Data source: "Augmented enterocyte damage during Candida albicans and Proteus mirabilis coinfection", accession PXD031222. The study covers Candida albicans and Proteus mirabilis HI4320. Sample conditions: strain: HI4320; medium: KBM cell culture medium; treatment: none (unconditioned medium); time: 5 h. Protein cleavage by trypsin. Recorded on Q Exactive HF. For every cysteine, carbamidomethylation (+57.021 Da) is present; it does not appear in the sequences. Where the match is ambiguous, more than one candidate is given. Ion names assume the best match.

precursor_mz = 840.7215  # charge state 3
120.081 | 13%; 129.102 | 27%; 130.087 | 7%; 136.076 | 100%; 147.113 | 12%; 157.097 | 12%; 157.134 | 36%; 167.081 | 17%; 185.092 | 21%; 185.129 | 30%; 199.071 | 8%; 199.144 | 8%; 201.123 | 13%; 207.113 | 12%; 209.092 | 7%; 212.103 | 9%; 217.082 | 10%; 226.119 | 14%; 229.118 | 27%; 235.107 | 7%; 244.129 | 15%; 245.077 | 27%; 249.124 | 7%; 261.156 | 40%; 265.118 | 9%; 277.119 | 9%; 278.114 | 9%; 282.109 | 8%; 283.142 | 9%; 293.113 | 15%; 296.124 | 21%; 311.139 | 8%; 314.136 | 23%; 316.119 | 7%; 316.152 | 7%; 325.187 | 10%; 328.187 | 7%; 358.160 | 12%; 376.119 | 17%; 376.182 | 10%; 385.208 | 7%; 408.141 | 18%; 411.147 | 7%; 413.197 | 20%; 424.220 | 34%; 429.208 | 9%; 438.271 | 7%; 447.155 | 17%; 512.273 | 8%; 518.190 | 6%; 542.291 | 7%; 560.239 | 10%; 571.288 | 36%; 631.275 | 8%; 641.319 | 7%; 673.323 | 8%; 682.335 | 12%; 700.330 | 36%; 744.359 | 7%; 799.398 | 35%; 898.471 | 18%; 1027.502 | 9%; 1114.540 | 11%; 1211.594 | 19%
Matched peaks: 147.113: y1, 261.156: y2, 424.220: y3, 571.288: y4, 700.330: y5, 799.398: y6, 898.471: y7, 1027.502: y8, 1114.540: y9, 1211.594: y10, 185.129: b2, 673.323: b6, 744.359: b7, 129.102: y1-H2O, 130.087: y1-NH3, 244.129: y2-NH3, 157.134: a2, 157.097: PS-CO internal, 167.081: PS-H2O internal, 185.092: PS internal, 199.071: SE-H2O internal, 199.144: VV internal, 201.123: ID-CO internal, 207.113: AY-CO internal, 217.082: SE internal, 229.118: ID internal, 235.107: AY internal, 245.077: DE internal, 249.124: EF-CO internal, 265.118: YE-CO internal, 277.119: EF internal, 278.114: YN internal, 283.142: FY-CO internal, 293.113: YE internal, 296.124: PSE-H2O internal, 311.139: FY internal, 314.136: PSE internal, 316.152: SEV internal, 328.187: EVV internal, 358.160: IDE internal, 376.119: DEM internal, 408.141: YED internal, 447.155: DEMA internal, 512.273: PSEVV internal, 641.319: PSEVVE internal, 120.081: imm. F, 136.076: imm. Y
Candidate: ALIDEMASAYEDPSEVVEFYNK
Match confidence: 0.99
Formula: C112H166N24O40S
Precursor error: +0.5 ppm
Cleavages seen: 13 of 21
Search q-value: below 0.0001
Order taken from the database: A1-L2, I3-M6, S8-D12